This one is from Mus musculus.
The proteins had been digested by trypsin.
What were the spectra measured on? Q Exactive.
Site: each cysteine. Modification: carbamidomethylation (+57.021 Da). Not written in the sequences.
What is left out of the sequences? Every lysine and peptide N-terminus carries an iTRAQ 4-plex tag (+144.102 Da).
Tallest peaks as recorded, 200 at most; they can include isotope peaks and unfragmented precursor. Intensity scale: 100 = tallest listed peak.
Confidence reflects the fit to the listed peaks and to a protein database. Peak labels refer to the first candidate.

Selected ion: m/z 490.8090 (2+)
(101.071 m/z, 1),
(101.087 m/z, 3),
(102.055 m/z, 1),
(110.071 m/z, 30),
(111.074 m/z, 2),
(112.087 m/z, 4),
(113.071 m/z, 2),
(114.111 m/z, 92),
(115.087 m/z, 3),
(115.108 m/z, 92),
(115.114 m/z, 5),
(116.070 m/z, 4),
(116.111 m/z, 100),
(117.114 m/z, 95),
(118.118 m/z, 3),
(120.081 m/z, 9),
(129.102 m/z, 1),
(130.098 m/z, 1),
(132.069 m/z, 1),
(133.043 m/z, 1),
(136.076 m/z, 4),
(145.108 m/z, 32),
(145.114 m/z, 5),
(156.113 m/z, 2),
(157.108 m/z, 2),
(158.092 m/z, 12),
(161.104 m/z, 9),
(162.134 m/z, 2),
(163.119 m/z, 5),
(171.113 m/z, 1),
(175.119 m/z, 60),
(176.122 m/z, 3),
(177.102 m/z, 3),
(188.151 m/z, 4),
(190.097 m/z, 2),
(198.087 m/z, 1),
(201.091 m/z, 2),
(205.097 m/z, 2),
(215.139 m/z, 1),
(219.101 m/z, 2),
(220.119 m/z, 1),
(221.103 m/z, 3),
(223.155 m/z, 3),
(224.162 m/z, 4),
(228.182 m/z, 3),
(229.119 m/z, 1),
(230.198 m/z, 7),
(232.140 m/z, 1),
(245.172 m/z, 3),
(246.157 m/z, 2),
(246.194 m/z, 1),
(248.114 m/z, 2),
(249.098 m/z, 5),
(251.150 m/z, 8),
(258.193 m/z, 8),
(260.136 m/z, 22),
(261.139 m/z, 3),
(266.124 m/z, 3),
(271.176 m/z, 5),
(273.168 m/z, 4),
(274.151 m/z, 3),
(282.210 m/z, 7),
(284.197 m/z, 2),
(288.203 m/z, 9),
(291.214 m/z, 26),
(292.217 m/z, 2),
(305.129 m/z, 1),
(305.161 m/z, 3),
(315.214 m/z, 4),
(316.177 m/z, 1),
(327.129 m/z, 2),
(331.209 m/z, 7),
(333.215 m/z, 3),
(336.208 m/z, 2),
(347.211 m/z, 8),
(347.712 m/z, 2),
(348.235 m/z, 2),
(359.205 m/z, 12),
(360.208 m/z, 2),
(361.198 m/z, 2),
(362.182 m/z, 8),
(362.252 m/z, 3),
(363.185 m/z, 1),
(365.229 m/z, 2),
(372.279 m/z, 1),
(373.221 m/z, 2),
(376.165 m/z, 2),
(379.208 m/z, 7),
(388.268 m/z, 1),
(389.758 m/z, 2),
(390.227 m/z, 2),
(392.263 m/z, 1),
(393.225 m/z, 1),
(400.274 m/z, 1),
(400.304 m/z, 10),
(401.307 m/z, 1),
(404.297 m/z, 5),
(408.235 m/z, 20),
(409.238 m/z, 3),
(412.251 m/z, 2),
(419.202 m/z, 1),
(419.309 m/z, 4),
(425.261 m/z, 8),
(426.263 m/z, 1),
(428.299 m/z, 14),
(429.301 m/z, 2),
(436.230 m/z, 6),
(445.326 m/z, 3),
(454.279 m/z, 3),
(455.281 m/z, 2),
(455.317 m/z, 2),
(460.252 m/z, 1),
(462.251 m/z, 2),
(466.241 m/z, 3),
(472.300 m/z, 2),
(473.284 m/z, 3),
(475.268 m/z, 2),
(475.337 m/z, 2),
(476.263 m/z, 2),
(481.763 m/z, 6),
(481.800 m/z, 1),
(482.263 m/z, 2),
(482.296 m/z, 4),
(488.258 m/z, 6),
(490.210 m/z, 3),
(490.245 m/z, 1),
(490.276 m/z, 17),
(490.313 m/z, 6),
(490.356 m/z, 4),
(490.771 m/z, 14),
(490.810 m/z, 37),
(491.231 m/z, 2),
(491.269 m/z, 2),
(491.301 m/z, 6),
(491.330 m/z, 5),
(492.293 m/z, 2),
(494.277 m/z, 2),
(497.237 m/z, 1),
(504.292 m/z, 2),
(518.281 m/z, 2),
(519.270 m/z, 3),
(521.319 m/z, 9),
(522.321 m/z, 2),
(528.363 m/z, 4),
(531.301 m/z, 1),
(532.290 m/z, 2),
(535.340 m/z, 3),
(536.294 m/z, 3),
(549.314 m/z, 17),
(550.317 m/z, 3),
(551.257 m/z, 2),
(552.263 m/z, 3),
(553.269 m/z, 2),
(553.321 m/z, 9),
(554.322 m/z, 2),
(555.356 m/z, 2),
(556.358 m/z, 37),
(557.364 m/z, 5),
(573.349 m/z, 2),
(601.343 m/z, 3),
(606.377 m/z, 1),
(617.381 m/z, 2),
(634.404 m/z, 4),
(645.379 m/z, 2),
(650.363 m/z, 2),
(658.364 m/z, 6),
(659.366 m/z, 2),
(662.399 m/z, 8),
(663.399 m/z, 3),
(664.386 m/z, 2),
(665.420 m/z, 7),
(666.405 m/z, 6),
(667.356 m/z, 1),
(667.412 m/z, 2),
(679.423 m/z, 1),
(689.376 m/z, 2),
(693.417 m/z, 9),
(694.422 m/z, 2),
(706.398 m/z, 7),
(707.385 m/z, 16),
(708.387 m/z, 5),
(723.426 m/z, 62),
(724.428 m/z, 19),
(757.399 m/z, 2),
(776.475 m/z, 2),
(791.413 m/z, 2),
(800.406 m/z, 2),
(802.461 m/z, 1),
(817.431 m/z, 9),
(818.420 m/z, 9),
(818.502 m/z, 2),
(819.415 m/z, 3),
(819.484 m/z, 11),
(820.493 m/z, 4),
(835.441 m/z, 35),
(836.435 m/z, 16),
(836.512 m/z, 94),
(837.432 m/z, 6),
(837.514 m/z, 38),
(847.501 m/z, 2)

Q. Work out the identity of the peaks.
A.
101.071 Q immonium
110.071 H immonium
111.074 H immonium iso1
112.087 R-NH3 immonium
114.111 reporter
115.108 reporter
115.114 reporter
116.111 reporter
117.114 reporter
118.118 reporter iso1
145.108 cleaved tag
157.108 y(1)-H2O
158.092 y(1)-NH3
175.119 y(1)
176.122 y(1) iso1
230.198 a(1)
258.193 b(1)
271.176 y(2)-NH3
288.203 y(2)
315.214 b(2)
347.211 b(5)²⁺
347.712 b(5)²⁺ iso1
379.208 internal-LQH
400.304 a(3)
401.307 a(3) iso1
408.235 y(3)-NH3
409.238 y(3)-NH3 iso1
425.261 y(3)
426.263 y(3) iso1
428.299 b(3)
429.301 b(3) iso1
436.230 internal-GLQH
481.800 prec-H2O²⁺
482.296 prec-NH3²⁺
490.810 prec²⁺
492.293 internal-LQHL
528.363 a(4)
536.294 y(4)-NH3
553.321 y(4)
554.322 y(4) iso1
556.358 b(4)
557.364 b(4) iso1
665.420 a(5)
666.405 y(5)
667.412 y(5) iso1
693.417 b(5)
694.422 b(5) iso1
706.398 y(6)-NH3
723.426 y(6)
724.428 y(6) iso1

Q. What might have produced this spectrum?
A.
* LGLQHLR (prob. 99%)

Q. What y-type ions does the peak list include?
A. y1, y2, y3, y4, y5 and y6.